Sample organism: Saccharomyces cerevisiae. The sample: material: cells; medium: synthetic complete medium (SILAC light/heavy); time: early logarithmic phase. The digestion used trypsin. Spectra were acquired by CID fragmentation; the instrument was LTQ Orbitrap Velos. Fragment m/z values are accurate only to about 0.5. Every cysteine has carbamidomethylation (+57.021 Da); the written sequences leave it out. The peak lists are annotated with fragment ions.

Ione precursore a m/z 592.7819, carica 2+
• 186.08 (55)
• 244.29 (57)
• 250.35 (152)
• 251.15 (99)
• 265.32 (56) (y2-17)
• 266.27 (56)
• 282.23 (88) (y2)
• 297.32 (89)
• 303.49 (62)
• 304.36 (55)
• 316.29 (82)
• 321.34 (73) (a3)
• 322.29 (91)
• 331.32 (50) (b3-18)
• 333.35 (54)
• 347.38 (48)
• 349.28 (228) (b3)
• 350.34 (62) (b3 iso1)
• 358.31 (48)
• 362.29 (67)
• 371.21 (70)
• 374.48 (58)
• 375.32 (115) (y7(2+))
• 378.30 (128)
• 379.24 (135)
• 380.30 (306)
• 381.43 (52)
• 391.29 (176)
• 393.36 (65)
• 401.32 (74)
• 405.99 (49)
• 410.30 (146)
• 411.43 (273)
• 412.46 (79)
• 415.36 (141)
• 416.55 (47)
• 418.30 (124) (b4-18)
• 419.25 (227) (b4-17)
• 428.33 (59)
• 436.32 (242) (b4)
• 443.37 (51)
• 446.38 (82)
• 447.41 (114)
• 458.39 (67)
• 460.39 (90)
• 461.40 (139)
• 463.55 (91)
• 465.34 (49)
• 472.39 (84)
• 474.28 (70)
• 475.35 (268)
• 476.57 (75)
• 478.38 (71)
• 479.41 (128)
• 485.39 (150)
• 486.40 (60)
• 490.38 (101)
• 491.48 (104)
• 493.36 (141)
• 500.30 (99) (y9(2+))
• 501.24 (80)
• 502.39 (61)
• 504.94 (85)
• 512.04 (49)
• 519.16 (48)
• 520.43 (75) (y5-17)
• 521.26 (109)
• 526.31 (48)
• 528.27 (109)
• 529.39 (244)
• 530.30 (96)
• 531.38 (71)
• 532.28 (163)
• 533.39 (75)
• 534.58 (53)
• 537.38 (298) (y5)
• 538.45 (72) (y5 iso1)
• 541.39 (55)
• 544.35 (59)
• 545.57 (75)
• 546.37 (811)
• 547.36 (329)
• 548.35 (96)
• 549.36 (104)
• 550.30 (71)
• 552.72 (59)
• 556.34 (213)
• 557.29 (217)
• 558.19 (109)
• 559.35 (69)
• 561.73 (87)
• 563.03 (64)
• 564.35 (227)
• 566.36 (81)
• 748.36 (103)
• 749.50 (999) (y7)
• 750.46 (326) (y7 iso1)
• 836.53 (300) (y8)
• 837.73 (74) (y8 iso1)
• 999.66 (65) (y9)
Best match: ANYSPDPSAPR(+10) (high, 99%)
Chemical formula: C44[13C]6H75N11[15N]4O18; Theoretical neutral mass: 1183.5497 Da; Precursor error: -0.4 ppm; Matched intensity: 29%; Bonds covered: 5 of 10; Protein: Uncharacterized protein YBR225W (YBR225W, P38321); Residues the ladder does not order: A1-N2, P5-D6, P7-A9, P10-R11